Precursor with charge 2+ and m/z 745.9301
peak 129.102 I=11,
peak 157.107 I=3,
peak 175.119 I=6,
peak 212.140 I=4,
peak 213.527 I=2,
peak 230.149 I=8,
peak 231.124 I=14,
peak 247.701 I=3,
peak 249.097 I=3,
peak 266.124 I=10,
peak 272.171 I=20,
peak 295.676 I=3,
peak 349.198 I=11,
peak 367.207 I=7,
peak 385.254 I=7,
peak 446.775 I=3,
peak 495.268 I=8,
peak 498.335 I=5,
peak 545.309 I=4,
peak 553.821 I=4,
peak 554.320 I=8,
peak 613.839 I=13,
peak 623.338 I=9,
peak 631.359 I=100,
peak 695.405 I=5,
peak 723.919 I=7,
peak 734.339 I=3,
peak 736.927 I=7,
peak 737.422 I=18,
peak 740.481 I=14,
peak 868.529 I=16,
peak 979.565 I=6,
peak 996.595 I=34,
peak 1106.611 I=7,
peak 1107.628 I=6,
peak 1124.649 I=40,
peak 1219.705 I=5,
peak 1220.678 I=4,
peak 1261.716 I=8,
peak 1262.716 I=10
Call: TKHQQQGK[+57.0215]LLPR
Estimated confidence: 75%
Measured neutral mass: 1489.846 Da
Labelled peaks:
m/z 157.107: y1-18
m/z 175.119: y1
m/z 212.140: b2-18
m/z 230.149: b2
m/z 266.124: internal HQ
m/z 272.171: y2
m/z 349.198: b3-18
m/z 367.207: b3
m/z 385.254: y3
m/z 495.268: b4
m/z 498.335: y4
m/z 554.320: y9-17^2+
m/z 623.338: b5
m/z 631.359: y10^2+
m/z 695.405: y11^2+
m/z 736.927: parent-18^2+
m/z 737.422: parent-17^2+
m/z 740.481: y6
m/z 868.529: y7
m/z 979.565: y8-17
m/z 996.595: y8
m/z 1106.611: b9
m/z 1107.628: y9-17
m/z 1124.649: y9
m/z 1219.705: b10
m/z 1261.716: y10
m/z 1262.716: y10 isotope

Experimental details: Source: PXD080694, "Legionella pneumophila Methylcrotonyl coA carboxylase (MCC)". Species in the dataset: Legionella pneumophila subsp. pneumophila and Legionella pneumophila subsp. pneumophila str. Philadelphia 1. Recorded for this sample: strain: Philadelphia 1 (ATCC 33152); extract: StrepXT affinity purification, SDS-PAGE gel band. The proteins underwent trypsin digestion. The peptides were measured on Orbitrap Exploris 240.